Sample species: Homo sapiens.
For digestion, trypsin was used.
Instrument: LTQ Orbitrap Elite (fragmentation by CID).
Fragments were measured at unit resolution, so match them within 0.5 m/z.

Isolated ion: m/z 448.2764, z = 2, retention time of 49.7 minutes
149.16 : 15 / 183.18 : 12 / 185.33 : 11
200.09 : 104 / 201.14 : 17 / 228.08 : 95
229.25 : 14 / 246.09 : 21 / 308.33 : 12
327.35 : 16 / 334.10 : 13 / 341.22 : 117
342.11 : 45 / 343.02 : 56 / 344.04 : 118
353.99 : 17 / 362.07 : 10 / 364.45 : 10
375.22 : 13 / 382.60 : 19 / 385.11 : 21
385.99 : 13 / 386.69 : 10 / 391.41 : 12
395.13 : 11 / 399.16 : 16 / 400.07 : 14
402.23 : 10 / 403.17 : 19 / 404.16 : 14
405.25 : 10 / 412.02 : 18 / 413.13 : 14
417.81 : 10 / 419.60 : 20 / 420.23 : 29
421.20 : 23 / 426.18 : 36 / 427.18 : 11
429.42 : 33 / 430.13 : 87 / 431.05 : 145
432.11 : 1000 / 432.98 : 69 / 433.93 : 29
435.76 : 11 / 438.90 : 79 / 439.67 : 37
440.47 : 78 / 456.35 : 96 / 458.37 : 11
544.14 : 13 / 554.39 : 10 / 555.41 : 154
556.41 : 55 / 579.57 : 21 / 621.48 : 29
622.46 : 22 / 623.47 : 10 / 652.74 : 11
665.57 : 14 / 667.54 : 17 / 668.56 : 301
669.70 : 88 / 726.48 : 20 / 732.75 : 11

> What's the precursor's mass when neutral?
The m/z less the proton mass (1.00728), all multiplied by 2, is 894.538 Da.

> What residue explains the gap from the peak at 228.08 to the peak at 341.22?
A difference of 113.14 is observed; it matches leucine or isoleucine (L/I), residue mass 113.08.

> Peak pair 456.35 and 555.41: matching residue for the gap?
gap=99.06; residue=valine (V); residue mass=99.07

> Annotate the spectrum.
456.35: y4 | 555.41: y5 +V | 668.56: y6 +I | 228.08: b2 +NI | 341.22: b3 +I | 440.47: b4 +V | 200.09: a2 | 556.41: y5 M+1 | 669.70: y6 M+1

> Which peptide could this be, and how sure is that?
NIIVGFAR[Label:13C(6)] (99%)

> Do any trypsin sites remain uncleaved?
No site was missed.